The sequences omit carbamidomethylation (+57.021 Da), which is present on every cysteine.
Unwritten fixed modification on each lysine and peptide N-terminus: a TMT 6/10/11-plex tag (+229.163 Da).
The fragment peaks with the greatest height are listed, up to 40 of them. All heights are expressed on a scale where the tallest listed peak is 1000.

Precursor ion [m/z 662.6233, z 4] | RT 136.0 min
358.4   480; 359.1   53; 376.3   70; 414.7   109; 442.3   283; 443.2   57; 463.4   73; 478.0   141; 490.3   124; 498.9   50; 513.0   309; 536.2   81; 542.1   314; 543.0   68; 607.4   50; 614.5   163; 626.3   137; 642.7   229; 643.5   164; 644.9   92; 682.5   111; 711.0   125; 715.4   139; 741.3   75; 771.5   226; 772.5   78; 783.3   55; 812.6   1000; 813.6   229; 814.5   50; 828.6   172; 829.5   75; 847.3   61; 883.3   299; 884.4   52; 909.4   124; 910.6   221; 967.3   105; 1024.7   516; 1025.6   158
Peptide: LDVTLGPVPEIGGSEAPAPQNK
Probability: 0.99
PTMs: only the fixed ones | Formula: C112[13C]8H197N27[15N]2O37 | Error: +0.3 ppm | Intensity explained: 75% | Cleavages seen: 11 of 21 | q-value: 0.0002 | Source protein: Probable rRNA-processing protein EBP2 (EBNA1BP2, Q99848) | Residues: 70-91 | Taxon: Homo sapiens | Neutral mass: 2646.464 Da
Peak assignments: 358.4 (y4++ or y1-H2O), 376.3 (y1), 414.7 (b6++), 442.3 (y6++), 463.4 (b7++), 478.0 (y7++), 490.3 (y2), 513.0 (b8++), 614.5 (y10++), 642.7 (y11++), 682.5 (b11++), 711.0 (b12++), 715.4 (y4), 771.5 (b5), 772.5 (b5 isotope), 812.6 (y14++), 828.6 (b6), 829.5 (b6 isotope), 883.3 (b16++), 910.6 (y16++), 967.3 (b18++), 1024.7 (b8), 1025.6 (b8 isotope)

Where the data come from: The origin of the sample is Homo sapiens. The proteins had been digested by trypsin. The peptide ions were fragmented by CID; the mass spectrometer was Orbitrap Fusion. Expect fragment mass errors of up to 0.5 m/z.